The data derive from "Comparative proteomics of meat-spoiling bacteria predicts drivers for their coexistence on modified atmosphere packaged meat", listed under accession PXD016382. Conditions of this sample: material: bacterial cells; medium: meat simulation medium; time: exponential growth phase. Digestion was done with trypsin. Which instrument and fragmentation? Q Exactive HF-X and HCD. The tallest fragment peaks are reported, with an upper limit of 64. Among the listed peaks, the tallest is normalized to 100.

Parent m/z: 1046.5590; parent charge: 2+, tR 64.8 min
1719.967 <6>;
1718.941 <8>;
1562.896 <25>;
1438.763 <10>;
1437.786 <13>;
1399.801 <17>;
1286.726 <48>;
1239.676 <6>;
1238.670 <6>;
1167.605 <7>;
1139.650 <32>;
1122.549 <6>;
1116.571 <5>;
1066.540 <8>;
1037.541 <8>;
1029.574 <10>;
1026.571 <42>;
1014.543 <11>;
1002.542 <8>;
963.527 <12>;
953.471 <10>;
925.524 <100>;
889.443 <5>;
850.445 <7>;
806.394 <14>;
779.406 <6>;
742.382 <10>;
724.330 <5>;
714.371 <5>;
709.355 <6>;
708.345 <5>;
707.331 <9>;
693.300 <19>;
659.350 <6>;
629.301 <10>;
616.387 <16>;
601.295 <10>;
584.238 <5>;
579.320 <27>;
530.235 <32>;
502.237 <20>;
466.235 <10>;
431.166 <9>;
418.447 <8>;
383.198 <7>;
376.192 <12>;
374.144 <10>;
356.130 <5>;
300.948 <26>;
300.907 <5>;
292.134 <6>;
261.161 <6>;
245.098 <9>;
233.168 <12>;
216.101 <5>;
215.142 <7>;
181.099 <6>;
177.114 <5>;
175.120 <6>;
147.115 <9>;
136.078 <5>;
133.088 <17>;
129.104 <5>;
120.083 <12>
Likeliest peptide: M(ox)PEGVYIFLTPPDLTNLR
Confidence in the match: firm
Mods: oxidation on M1; Chemical formula: C96H150N22O28S; Calculated monoisotopic mass: 2091.0711 Da; Error: +15.5 ppm; Explained intensity: 65%; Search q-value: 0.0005; Measured neutral mass: 2091.103 Da; Stretches of unproven order: M1-P2, P11-D13, L14-L17
Explained peaks: 175.12 is y1, 616.39 is y5, 925.52 is y8, 1026.57 is y9, 1139.65 is y10, 1286.73 is y11, 1399.80 is y12, 1562.90 is y13, 245.10 is b2, 374.14 is b3, 431.17 is b4, 530.24 is b5, 693.30 is b6, 806.39 is b7, 1066.54 is b9, 1167.61 is b10, 181.10 is b2-CH4SO, 356.13 is b3-H2O, 466.24 is b5-CH4SO, 629.30 is b6-CH4SO, 742.38 is b7-CH4SO, 1002.54 is b9-CH4SO, 502.24 is a5, 1037.54 is precursor-H2O++, 215.14 is int LT, 216.10 is int TN, 233.17 is int IF-CO, 261.16 is int IF, 383.20 is int PEGV, 659.35 is int PEGVYI, 120.08 is imm F, 136.08 is imm Y